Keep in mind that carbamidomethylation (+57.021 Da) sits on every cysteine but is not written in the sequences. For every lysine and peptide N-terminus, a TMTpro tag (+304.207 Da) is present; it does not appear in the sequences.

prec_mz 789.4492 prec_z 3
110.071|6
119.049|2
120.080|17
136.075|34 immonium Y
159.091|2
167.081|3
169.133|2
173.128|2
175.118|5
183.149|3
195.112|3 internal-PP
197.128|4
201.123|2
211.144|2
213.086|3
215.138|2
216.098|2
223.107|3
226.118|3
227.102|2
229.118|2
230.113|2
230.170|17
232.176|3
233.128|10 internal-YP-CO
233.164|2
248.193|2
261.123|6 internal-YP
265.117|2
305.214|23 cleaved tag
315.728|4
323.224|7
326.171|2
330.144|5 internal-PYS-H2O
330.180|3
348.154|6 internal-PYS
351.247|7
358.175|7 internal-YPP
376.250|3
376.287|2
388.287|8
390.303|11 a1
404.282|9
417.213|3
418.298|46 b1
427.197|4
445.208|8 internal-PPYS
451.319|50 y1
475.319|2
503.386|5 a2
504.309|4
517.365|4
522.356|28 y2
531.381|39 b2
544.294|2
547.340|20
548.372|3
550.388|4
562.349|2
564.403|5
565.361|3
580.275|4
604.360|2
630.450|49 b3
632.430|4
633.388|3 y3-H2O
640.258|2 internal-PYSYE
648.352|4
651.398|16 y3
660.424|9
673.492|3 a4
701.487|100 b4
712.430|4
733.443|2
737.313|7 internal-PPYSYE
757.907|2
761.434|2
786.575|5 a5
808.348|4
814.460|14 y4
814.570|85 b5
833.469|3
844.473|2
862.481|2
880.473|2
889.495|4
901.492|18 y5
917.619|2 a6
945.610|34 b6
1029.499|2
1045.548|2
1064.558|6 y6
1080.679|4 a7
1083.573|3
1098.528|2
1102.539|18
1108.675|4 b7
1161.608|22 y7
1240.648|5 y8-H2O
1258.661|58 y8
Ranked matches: {"LIVALMYPPYSYEAK": "99%"}
PTMs: only the fixed ones
Molecular formula: C101[13C]14H178N18[15N]4O28S
Theoretical neutral mass: 2365.3253 Da
Cleavages seen: 14 of 14
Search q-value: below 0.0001
Source protein: Annexin A8 (Anxa8, O35640)
Location: 86-100
Measured neutral mass: 2365.326 Da
Residues the ladder does not order: none

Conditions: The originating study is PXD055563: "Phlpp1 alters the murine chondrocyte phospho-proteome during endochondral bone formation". Taxonomy: Mus musculus. Cell lysis in SDS/TEAB, S-trap trypsin digestion, TMTpro labelling, basic pH fractionation into 12 concatenated fractions; part analysed as total proteome, rest Fe-NTA phosphopeptide enriched; nanoLC C18 120 min gradient, Orbitrap Eclipse DDA. The proteins were cleaved with trypsin.